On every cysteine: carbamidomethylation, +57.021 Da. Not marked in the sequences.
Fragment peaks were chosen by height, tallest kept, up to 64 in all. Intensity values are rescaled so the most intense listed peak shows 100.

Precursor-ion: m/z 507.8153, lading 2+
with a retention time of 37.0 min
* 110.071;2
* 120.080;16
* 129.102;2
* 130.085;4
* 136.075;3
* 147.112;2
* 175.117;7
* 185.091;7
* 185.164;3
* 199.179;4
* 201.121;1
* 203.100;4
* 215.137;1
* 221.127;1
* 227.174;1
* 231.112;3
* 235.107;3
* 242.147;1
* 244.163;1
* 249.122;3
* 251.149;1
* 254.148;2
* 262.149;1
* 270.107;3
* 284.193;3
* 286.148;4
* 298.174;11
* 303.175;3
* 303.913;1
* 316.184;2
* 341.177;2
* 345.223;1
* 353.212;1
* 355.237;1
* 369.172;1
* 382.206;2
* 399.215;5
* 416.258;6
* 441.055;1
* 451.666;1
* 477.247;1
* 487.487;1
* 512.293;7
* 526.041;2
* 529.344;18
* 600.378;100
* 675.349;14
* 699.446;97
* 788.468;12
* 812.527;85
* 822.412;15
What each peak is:
600.378  y5
699.446  y6
812.527  y7
529.344  y4
298.174  b3-H2O
175.117  y1
185.091  b2-H2O
416.258  y3
286.148  y2-NH3
203.100  b2
199.179  internal LL-CO
303.175  y2
284.193  internal LVA
316.184  b3
227.174  internal LL
215.137  internal TL
242.147  internal LQ
Potential peptides:
* TTLVALLQR 99%
Modifications: none; Elemental formula: C45H83N13O13; Theoretical neutral mass: 1013.6233 Da; Precursor mass error: -7.2 ppm; Backbone bonds with an ion: 7 of 8; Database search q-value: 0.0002; From protein: ABC transmembrane type-1 domain-containing protein (PPAR00522_LOCUS7135, A0A7S0YDM0); Residues whose order the peaks leave open: none

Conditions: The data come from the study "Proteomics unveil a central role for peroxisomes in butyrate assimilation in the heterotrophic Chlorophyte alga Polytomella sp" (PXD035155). This sample is of Polytomella sp. SAG 198.80 origin. Conditions of this sample: strain: SAG 198.80; material: cells; medium: HAP medium with acetate (1 gC/L); time: exponential growth phase. Proteins were proteolysed with trypsin. The instrument in this experiment was Q Exactive HF.